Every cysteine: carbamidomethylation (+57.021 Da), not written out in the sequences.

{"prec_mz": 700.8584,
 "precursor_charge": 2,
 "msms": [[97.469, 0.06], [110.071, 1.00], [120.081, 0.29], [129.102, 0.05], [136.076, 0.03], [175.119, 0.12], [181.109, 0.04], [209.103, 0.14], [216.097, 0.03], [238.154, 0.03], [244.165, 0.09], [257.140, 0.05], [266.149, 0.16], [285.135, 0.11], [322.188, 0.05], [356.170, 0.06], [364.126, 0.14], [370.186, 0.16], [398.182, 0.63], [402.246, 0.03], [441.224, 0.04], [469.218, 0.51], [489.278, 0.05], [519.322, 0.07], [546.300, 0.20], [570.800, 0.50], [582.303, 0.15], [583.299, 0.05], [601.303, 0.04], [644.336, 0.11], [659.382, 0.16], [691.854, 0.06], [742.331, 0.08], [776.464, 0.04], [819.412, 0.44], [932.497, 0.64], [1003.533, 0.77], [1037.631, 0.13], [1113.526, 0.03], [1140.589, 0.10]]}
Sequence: [+42.0106]-AFHALCLGSGGLR
Certainty: 0.99
Molecular formula: C61H97N19O17S; Monoisotopic mass: 1399.7031 Da; Error: -0.6 ppm; Share of listed intensity explained: 88%; Protein match: G-protein coupled receptor 143 (GPR143, P51810); Taxon: Homo sapiens; Precursor neutral mass: 1399.702 Da; Stretches of unproven order: G10-L12
Identified fragments:
mz,ion
110.071,imm(H)
120.081,imm(F)
175.119,y1
181.109,int HA-28
209.103,int HA
257.140,int FH-28
285.135,int FH
322.188,int HAL
356.170,int FHA
370.186,a3
398.182,b3
402.246,y4
441.224,a4
469.218,b4
489.278,y5
546.300,y6
570.800,y11^2
582.303,b5
583.299,b5+i
644.336,y12^2
659.382,y7
691.854,parent-18^2
742.331,b6
819.412,y8
932.497,y9
1003.533,y10
1140.589,y11

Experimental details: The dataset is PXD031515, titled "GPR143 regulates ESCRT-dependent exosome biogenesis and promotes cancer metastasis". Sample origin: Homo sapiens. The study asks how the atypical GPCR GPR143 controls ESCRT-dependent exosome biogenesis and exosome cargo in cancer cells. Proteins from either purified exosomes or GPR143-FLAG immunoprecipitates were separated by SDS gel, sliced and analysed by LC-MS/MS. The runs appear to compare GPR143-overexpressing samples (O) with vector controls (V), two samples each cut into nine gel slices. MS instrument: Q Exactive.